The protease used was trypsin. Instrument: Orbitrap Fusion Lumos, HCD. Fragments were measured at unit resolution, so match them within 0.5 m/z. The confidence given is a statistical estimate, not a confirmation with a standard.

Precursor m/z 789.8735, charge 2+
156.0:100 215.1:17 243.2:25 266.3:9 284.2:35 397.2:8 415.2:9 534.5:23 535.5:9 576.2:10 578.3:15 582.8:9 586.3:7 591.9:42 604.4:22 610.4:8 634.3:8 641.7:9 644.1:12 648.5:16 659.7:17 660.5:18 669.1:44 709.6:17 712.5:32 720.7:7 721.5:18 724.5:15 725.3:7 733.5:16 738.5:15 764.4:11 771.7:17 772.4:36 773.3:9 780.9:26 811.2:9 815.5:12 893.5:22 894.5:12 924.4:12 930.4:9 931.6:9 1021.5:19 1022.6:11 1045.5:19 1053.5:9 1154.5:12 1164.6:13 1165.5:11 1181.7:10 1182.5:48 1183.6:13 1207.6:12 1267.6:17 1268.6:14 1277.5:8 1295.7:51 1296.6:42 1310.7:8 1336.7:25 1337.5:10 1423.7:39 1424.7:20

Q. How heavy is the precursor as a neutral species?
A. It comes to 1577.732 Da, via (m/z − 1.00728) × 2.

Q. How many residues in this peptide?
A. It has 13 residues.

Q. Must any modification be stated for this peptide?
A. The answer is no.

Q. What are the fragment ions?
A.
156.0,y1 +H
284.2,y2 +K
397.2,y3 +I
534.5,y4 +H
764.4,y6 +DD
893.5,y7 +E
1021.5,y8 +K
1207.6,y10 +GE
604.4,y10(2+)
1336.7,y11 +E
669.1,y11(2+)
733.5,y12(2+) +E
243.2,b2 +IE
815.5,b7
930.4,b8 +D
1045.5,b9 +D
1182.5,b10 +H
591.9,b10(2+)
1295.7,b11 +I
648.5,b11(2+)
1423.7,b12 +K
712.5,b12(2+)
266.3,y2-H2O
1164.6,b10-H2O
215.1,a2
1154.5,a10
1267.6,a11
780.9,precursor-H2O(2+)
535.5,y4 isotope
894.5,y7 isotope
1022.6,y8 isotope
1165.5,b10-H2O isotope
1183.6,b10 isotope
1296.6,b11 isotope
1337.5,y11 isotope
1424.7,b12 isotope

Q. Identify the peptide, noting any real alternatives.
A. IEEGEKEDDHIKH (confidence 99%)

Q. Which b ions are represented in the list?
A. b2, b7, b8, b9, b10, b11 and b12.

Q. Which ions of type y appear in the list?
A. y1, y2, y3, y4, y6, y7, y8, y10, y11 and y12.

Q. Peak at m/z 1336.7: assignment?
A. m/z 1336.7 corresponds to y11, i.e. the last 11 residues (EGEKEDDHIKH), charge 1+.